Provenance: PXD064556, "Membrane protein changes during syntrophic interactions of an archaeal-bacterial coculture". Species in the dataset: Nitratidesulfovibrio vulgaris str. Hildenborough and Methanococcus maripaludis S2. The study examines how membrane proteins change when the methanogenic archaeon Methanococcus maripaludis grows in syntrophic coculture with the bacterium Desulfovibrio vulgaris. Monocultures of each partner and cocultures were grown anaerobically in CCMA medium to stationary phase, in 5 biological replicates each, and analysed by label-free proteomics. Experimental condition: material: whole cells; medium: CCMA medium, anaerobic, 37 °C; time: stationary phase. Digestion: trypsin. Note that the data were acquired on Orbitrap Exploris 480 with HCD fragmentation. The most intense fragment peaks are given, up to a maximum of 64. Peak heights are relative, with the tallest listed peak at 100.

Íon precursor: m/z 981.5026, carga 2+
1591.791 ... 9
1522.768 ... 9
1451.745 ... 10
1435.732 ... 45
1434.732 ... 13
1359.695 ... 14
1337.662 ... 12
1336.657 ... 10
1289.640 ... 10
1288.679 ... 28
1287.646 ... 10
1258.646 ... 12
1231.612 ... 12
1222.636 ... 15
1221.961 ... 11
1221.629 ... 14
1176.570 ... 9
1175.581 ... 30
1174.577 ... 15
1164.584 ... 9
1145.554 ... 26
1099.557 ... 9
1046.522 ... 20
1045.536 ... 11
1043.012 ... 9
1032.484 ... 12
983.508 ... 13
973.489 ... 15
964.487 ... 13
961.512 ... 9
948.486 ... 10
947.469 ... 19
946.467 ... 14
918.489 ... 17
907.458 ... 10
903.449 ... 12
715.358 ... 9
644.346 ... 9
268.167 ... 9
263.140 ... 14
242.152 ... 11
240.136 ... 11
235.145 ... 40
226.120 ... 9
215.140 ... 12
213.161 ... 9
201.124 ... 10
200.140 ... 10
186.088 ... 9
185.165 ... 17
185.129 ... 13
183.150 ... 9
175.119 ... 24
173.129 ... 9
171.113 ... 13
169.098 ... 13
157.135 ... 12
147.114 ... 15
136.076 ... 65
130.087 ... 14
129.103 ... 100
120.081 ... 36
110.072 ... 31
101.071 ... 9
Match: GSLNGVFLEVDDATGQALR (probable)
Monoisotopic mass: 1960.9854 Da
Mass error: +2.7 ppm
Share of listed intensity explained: 13%
Bonds covered: 6 of 18
Source protein: Metallophosphoesterase (DVU_0952, Q72DH7)
Location: 233-251
Organism: Nitratidesulfovibrio vulgaris
Residues whose order the peaks leave open: G1-V6, D11-L18
Interpreted peaks:
101.071  immonium Q
120.081  immonium F
175.119  y1
240.136  b3-H2O
946.467  y9
1045.536  y10
1174.577  y11
1287.646  y12
1434.732  y13